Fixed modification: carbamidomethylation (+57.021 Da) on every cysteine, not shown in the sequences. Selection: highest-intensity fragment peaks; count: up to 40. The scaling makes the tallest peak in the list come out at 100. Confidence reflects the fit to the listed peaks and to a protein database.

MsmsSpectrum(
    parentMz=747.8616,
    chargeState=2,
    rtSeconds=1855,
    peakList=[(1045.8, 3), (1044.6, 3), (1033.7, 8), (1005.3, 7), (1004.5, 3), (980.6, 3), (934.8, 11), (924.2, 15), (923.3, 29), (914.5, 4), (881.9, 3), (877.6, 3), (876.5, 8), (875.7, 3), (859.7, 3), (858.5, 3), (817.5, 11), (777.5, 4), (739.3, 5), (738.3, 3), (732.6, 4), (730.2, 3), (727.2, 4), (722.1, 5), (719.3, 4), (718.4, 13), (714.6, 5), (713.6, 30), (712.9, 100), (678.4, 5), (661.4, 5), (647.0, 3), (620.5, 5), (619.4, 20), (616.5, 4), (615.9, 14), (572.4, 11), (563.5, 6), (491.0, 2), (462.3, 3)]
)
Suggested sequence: FGDMNIVVGQMQR
Reliability: 0.90
Modifications: none
Formula: C63H103N19O19S2
Monoisotopic mass: 1493.7119 Da
Error: -2.2 ppm
Cleavages seen: 3 of 12
Protein match: N-acetylmuramoyl-L-alanine amidase (B2M23_20745, A0AAC9QYG7)
Residues: 209-221
Fragment ions: 619.4 is y_5, 620.5 is y_5 iso1, 661.4 is b_6-NH3, 678.4 is b_6, 718.4 is y_6, 719.3 is y_6 iso1, 777.5 is b_7, 817.5 is y_7, 858.5 is b_8-H2O, 876.5 is b_8, 877.6 is b_8 iso1

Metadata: Organism(s): Eubacterium limosum. The sample: strain: ATCC 8486; genome: CP019962.1; material: cells; treatment: gamma-butyrobetaine as growth substrate; dose: 50 mM; medium: defined anaerobic low salt medium. Digestion of the proteins employed trypsin. Data were collected on Orbitrap Fusion. The fragment scans are low resolution (about ±0.5 m/z).